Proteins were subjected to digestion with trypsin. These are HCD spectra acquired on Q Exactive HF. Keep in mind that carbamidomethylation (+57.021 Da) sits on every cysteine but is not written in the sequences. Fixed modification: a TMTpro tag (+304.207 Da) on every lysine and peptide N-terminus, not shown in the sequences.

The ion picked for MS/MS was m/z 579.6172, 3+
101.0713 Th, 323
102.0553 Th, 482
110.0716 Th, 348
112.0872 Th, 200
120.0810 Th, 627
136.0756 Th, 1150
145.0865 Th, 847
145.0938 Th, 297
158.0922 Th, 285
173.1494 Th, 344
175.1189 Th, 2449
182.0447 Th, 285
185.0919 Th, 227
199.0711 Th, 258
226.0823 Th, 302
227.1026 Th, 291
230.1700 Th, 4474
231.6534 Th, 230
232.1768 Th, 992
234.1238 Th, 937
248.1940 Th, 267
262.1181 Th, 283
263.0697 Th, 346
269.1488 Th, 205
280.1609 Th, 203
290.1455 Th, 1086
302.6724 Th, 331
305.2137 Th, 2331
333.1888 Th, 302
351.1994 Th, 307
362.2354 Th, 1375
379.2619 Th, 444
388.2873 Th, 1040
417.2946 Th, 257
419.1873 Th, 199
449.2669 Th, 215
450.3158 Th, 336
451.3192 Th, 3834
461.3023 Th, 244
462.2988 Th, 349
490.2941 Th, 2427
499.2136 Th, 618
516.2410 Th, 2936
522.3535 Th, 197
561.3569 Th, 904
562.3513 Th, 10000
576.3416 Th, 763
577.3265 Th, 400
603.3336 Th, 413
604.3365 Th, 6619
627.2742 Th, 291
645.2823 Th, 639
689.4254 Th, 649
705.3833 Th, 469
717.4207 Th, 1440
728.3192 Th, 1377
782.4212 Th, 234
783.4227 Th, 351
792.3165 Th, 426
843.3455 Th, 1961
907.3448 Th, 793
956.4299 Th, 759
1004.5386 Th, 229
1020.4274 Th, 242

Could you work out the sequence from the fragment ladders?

The precursor sits at m/z 579.6172 with charge 3+, so the neutral mass is 1735.830 Da.

y-ion ladder, read starting at the C-terminus, from H2O plus a proton (19.018):
y1 175.1189: +156.1011 = R
y2 290.1455: +115.0266 = D
y3 419.1873: +129.0418 = E
y4 516.2410: +97.0537 = P
y5 645.2823: +129.0413 = E
y6 792.3165: +147.0342 = M(+15.99)
y7 907.3448: +115.0283 = D
y8 1020.4274: +113.0826 = L/I
What remains between the final y ion and the whole peptide (MH+)? 716.41 = a stretch of undetermined residues

We read the b series from the N-terminus, starting from a proton (1.007):
b1 362.2354: +361.2281 = G with the terminal +304.21
b2 490.2941: +128.0587 = Q
b3 604.3365: +114.0424 = N
b4 717.4207: +113.0842 = L/I

The peptide comes out as GQNLLDM[Oxidation]EPEDR, calculated mass 1735.837 Da. The mass differences alone cannot distinguish L from I.

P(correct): 0.99
Ions assigned: 175.1189: y1, 290.1455: y2, 419.1873: y3, 516.2410: y4, 645.2823: y5, 792.3165: y6, 907.3448: y7, 1020.4274: y8, 362.2354: b1, 490.2941: b2, 604.3365: b3, 717.4207: b4, 158.0922: y1-NH3, 499.2136: y4-NH3, 627.2742: y5-H2O, 728.3192: y6-CH4SO, 843.3455: y7-CH4SO, 956.4299: y8-CH4SO, 462.2988: a2, 576.3416: a3, 689.4254: a4, 101.0713: imm Q, 102.0553: imm E, 112.0872: imm R-NH3, 305.2137: whole tag